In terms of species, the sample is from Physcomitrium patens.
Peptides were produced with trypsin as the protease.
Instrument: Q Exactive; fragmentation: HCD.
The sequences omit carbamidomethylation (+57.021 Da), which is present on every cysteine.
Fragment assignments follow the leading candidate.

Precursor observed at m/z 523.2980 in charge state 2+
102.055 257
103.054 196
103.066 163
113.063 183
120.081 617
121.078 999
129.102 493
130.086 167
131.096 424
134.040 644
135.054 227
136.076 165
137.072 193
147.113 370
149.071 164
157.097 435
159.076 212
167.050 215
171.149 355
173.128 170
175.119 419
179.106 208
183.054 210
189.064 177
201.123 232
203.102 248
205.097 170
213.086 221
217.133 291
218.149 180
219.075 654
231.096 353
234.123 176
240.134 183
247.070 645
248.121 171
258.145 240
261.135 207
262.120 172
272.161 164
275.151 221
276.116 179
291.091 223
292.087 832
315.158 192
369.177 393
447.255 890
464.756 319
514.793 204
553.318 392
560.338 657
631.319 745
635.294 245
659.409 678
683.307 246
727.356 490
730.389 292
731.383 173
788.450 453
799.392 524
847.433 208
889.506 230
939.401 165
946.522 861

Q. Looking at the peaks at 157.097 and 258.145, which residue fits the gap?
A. Gap of 101.048 observed, consistent with residue mass 101.048 for threonine (T).

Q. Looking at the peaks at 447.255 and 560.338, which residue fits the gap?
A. The residue mass of leucine or isoleucine (L/I) is 113.084, which matches the gap of 113.083.

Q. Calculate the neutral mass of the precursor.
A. 1044.581 Da, from (m/z − 1.00728) × 2.

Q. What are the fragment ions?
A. y5 at 447.255; y10 at 946.522; y7 at 659.409; y6 at 560.338; a2 at 129.102; y8 at 788.450; b2 at 157.097; b4-H2O at 369.177; y1 at 147.113; y10-H2O^2 at 464.756; imm E at 102.055; b3 at 258.145; y2-NH3 at 201.123; y9 at 889.506; b3-H2O at 240.134; y2 at 218.149; y1-NH3 at 130.086; y3-NH3 at 272.161

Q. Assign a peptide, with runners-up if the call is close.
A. VGTEVLGTAAK
Match probability: 99%

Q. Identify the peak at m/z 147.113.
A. The identity of the m/z 147.113 peak is y1: the last residue (K), charge 1+.

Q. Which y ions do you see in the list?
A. y1, y2, y5, y6, y7, y8, y9 and y10.

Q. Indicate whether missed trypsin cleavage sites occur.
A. Missed cleavages: none.